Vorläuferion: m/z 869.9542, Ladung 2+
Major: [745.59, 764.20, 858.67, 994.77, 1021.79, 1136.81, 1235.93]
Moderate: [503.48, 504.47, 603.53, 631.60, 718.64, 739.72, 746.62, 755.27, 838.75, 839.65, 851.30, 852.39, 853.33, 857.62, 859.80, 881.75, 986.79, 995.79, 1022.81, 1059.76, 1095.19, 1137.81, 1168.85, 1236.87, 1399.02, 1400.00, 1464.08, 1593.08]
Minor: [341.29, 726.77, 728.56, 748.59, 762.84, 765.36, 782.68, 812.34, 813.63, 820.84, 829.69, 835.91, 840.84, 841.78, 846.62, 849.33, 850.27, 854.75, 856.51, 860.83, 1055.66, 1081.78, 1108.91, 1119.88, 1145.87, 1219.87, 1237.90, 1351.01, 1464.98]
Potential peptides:
#1 LVQYVDYINQNIEK (confidence 0.99)
Modifications: none
Molecular formula: C79H123N19O25
Cleavages seen: 13 of 13
Species: Selaginella moellendorffii
Measured neutral mass: 1737.894 Da
Order taken from the database: none
Peak assignments: 1136.81 -> y9 | 745.59 -> y6 | 764.20 -> y12++ | 858.67 -> y7 | 1021.79 -> y8 | 1235.93 -> y10 | 994.77 -> b8 | 1137.81 -> y9 13C | 1399.02 -> y11 | 755.27 -> y12-H2O++ | 1236.87 -> b10 | 603.53 -> b5 | 746.62 -> y6 13C | 503.48 -> y4 | 995.79 -> b8 13C | 1464.08 -> b12 | 1022.81 -> y8 13C | 718.64 -> b6 | 504.47 -> b4 | 1400.00 -> y11 13C | 859.80 -> y7 13C | 1593.08 -> b13 | 881.75 -> b7 | 631.60 -> y5 | 1237.90 -> b10 13C | 1464.98 -> b12 13C | 1108.91 -> b9 | 841.78 -> y7-NH3 | 728.56 -> y6-NH3 | 1119.88 -> y9-NH3 | 1351.01 -> b11 | 813.63 -> y13++ | 1219.87 -> b10-NH3

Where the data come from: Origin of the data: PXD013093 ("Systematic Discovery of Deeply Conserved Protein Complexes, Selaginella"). The sample under study is from Selaginella moellendorffii. Sample conditions: run type: fraction series; material: green tissue; extract: native protein extract, size exclusion chromatography; fraction: SEC fraction 20. Protease used: trypsin. Instrument: Orbitrap Fusion Lumos. Fragment tolerance: 0.5 m/z.